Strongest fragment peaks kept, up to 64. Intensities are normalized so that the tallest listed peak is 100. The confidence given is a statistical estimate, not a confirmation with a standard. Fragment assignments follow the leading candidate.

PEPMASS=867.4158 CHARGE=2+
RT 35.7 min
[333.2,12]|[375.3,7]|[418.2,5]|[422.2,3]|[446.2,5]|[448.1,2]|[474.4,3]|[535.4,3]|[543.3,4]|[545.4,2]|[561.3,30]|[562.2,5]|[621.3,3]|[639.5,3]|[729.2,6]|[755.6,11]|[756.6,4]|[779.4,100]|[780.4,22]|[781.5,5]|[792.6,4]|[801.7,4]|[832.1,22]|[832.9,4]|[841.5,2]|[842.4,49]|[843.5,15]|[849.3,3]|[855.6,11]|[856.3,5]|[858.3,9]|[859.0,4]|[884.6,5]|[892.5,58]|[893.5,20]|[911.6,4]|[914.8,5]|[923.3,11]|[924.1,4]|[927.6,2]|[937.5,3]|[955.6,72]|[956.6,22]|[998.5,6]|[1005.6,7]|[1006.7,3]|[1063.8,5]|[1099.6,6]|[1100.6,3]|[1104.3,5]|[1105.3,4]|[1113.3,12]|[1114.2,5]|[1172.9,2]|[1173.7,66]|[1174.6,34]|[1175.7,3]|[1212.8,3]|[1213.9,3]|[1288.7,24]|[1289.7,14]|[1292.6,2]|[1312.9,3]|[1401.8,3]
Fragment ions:
422.2  y3 +C(+57.02)DK
535.4  y4 +L
779.4  y6 +PF
892.5  y7 +I
1005.6  y8 +I
1173.7  y10 +PA
1288.7  y11 +D
1401.8  y12 +I
333.2  b3 +C(+57.02)GD
446.2  b4 +I
561.3  b5 +D
729.2  b7 +PA
842.4  b8 +I
955.6  b9 +I
1312.9  b12 +PFL
543.3  b5-H2O
937.5  b9-H2O
418.2  a4
927.6  a9
858.3  p-H2O²⁺
562.2  b5 iso1
780.4  y6 iso1
843.5  b8 iso1
893.5  y7 iso1
956.6  b9 iso1
1006.7  y8 iso1
1174.6  y10 iso1
1289.7  y11 iso1
Candidate peptides:
#1 C(+57.02)GDIDPAIIPFLC(+57.02)DK (99%)
Modified residues: carbamidomethylation on C1 and carbamidomethylation on C13
Monoisotopic mass: 1732.8164 Da
Precursor error: +0.4 ppm
Intensity explained: 76%
Cleavages seen: 8 of 14
Taxon: Eubacterium limosum
Stretches of unproven order: C1-D3, P6-A7, P10-F11, C13-K15

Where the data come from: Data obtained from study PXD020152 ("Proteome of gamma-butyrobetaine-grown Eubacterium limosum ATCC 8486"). The origin of the sample is Eubacterium limosum. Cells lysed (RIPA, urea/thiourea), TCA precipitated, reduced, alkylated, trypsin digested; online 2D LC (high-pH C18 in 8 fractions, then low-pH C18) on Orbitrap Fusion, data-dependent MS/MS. Sample details: strain: ATCC 8486; genome: CP019962.1; material: cells; treatment: gamma-butyrobetaine as growth substrate; dose: 50 mM; medium: defined anaerobic low salt medium. Digestion of the proteins employed trypsin. The instrument in this experiment was Orbitrap Fusion. Fragment m/z values are accurate only to about 0.5.